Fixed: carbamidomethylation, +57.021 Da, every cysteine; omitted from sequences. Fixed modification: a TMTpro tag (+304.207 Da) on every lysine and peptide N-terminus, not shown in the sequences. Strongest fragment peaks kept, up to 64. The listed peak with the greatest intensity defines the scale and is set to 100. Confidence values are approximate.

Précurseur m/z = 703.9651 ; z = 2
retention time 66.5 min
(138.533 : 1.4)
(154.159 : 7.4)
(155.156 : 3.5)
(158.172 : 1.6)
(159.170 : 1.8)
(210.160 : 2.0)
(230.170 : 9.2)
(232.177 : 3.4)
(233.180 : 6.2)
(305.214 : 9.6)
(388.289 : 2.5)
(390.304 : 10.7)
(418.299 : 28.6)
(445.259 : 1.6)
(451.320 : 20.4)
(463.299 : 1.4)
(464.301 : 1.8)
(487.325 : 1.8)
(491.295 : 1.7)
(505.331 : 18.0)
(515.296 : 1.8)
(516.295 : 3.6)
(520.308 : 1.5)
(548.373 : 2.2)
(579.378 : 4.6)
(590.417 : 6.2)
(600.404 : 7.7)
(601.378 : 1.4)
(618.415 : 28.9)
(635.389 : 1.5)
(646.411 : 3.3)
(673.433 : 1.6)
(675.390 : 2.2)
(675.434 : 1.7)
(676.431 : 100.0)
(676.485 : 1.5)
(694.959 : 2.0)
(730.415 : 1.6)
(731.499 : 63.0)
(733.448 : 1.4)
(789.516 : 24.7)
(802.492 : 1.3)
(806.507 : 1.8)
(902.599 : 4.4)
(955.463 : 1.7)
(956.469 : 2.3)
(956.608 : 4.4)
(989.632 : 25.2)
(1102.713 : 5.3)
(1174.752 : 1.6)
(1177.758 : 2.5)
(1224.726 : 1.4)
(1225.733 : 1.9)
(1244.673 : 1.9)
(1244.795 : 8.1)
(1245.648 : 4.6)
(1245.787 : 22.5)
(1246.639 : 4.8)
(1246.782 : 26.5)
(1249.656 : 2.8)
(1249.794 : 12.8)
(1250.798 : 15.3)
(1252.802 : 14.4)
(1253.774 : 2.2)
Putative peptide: ISILPQK (confidence 0.99)
Modifications: only the fixed ones
Molecular formula: C53[13C]14H117N11[15N]4O16
Precursor mass error: +0.2 ppm
Bond coverage: 6 of 6
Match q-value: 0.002
Protein match: Rap guanine nucleotide exchange factor 2 (Rapgef2, Q8CHG7)
Protein positions: 542-548
Observed mass: 1405.916 Da
Residues whose order the peaks leave open: none
Interpreted peaks: {"676.431": "y3", "731.499": "b4", "618.415": "b3", "418.299": "b1", "989.632": "y6", "789.516": "y4", "451.320": "y1", "505.331": "b2", "390.304": "a1", "305.214": "whole tag", "600.404": "b3-H2O", "590.417": "a3", "579.378": "y2", "956.608": "b6", "902.599": "y5", "694.959": "precursor-H2O 2+", "487.325": "b2-H2O"}

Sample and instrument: Material from Mus musculus was analysed. The proteins were cleaved with trypsin. Fragmentation was done with HCD.